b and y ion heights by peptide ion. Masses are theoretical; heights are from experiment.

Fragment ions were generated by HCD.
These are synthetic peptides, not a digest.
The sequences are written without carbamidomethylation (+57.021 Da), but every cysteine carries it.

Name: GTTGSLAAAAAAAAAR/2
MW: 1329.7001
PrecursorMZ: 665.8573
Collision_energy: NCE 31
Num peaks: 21
159.076 70 b2
175.119 112 y1
246.156 37 y2
317.146 27 b4
317.193 36 y3
388.230 252 y4
404.178 52 b5
459.267 131 y5
517.262 56 b6
530.305 280 y6
601.342 448 y7
637.347 34 y15²⁺
659.336 66 b8
672.379 631 y8
743.416 899 y9
801.410 34 b10
814.453 999 y10
927.537 308 y11
1014.569 147 y12
1071.591 112 y13
1172.638 26 y14

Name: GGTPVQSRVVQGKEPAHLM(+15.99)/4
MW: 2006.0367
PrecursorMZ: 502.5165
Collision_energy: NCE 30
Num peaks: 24
115.050 18 b2
166.053 188 y1
216.098 80 b3
279.137 94 y2
292.647 81 y5²⁺
416.196 41 y3
421.215 18 y7²⁺
449.726 13 y8²⁺
475.260 9 b14³⁺
487.233 12 y4
489.929 13 y13³⁺
513.755 14 y9²⁺
531.290 9 b16³⁺
532.616 79 y14³⁺
565.638 185 y15³⁺
584.286 221 y5
597.989 999 y16³⁺
612.824 13 y11²⁺
631.672 41 y17³⁺
713.329 55 y6
734.390 34 y13²⁺
798.420 118 y14²⁺
847.954 41 y15²⁺
898.445 27 y8

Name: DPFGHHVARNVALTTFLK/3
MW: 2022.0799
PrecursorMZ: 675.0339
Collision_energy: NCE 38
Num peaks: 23
147.113 999 y1
204.136 50 y3²⁺
213.087 271 b2
260.197 560 y2
360.155 35 b3
407.265 160 y3
417.177 54 b4
508.313 142 y4
509.254 41 b9²⁺
554.236 146 b5
566.276 162 b10²⁺
609.361 44 y5
615.810 235 b11²⁺
651.329 649 b12²⁺
666.904 99 y12²⁺
691.295 53 b6
707.871 243 b13²⁺
722.445 45 y6
735.433 208 y13²⁺
758.394 59 b14²⁺
793.482 55 y7
832.473 141 y15²⁺
906.007 59 y16²⁺

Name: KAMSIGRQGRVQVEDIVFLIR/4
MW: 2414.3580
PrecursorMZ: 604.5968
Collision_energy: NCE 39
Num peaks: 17
175.119 626 y1
200.139 29 b2
288.203 239 y2
401.287 100 y3
548.355 281 y4
552.626 62 b15³⁺
590.321 33 b16³⁺
647.424 93 y5
695.736 90 y18³⁺
739.416 332 y19³⁺
760.508 89 y6
763.095 999 y20³⁺
828.436 233 b15²⁺
836.481 38 y14²⁺
934.512 115 b17²⁺
1004.578 56 y8
1103.646 36 y9

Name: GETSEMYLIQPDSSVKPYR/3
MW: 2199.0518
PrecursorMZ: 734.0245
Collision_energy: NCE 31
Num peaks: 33
175.119 59 y1
187.071 410 b2
282.169 5 y4²⁺
288.119 184 b3
338.182 11 y2
375.151 30 b4
375.219 11 y6²⁺
418.735 104 y7²⁺
435.235 349 y3
504.194 60 b5
524.775 675 y9²⁺
563.330 131 y4
588.804 159 y10²⁺
635.234 31 b6
645.346 193 y11²⁺
662.398 41 y5
701.888 188 y12²⁺
749.430 42 y6
783.420 194 y13²⁺
798.297 15 b7
836.462 144 y7
848.940 97 y14²⁺
911.382 14 b8
913.461 38 y15²⁺
951.489 51 y8
956.977 42 y16²⁺
1007.501 24 y17²⁺
1024.466 7 b9
1048.542 999 y9
1176.601 244 y10
1289.685 115 y11
1402.769 31 y12
1565.832 4 y13

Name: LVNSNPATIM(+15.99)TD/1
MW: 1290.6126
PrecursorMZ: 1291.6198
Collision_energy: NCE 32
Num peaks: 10
213.160 170 b2
327.203 296 b3
382.128 317 y3
414.235 111 b4
495.212 116 y4
528.278 195 b5
625.330 63 b6
696.367 79 b7
764.349 999 y7
797.415 81 b8